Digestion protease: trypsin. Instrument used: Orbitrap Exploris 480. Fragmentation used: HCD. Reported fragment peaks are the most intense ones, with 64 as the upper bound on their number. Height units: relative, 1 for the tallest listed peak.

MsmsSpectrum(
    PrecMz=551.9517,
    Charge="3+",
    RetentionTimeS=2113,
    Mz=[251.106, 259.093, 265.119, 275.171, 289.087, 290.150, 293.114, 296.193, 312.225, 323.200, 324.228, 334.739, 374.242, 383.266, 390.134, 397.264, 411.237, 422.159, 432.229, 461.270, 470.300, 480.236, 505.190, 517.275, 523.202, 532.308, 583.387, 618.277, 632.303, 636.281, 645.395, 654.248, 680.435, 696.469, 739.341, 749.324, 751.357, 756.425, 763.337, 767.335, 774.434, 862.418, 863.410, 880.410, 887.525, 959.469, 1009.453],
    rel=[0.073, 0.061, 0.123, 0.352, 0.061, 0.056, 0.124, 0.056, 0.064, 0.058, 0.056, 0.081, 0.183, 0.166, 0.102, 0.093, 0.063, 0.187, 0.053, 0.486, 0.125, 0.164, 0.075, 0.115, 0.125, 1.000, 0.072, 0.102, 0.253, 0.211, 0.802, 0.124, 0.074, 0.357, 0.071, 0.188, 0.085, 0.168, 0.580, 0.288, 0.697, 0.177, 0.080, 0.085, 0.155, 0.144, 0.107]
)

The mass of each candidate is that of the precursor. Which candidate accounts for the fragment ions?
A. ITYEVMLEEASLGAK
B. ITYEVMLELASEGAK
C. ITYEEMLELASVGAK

It is C, ITYEEMLELASVGAK.

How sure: 99%
Explained peaks: 259.093 [int. EE], 265.119 [int. TY], 275.171 [y3+], 293.114 [int. YE], 323.200 [y7++], 374.242 [y4+], 390.134 [int. EEM], 422.159 [int. YEE], 461.270 [y5+], 523.202 [int. TYEE], 532.308 [y6+], 618.277 [b5-H2O+], 636.281 [b5+], 645.395 [y7+], 749.324 [b6-H2O+], 756.425 [y8-H2O+], 767.335 [b6+], 774.434 [y8+], 880.410 [b7+], 887.525 [y9+], 1009.453 [b8+]
Probably mixed in: LLKDLLPVMDNLDR, charge 3, m/z 552.31; its peaks: 470.300 [b4+], 517.275 [y4+], 632.303 [y5+], 696.469 [b6+], 763.337 [y6+]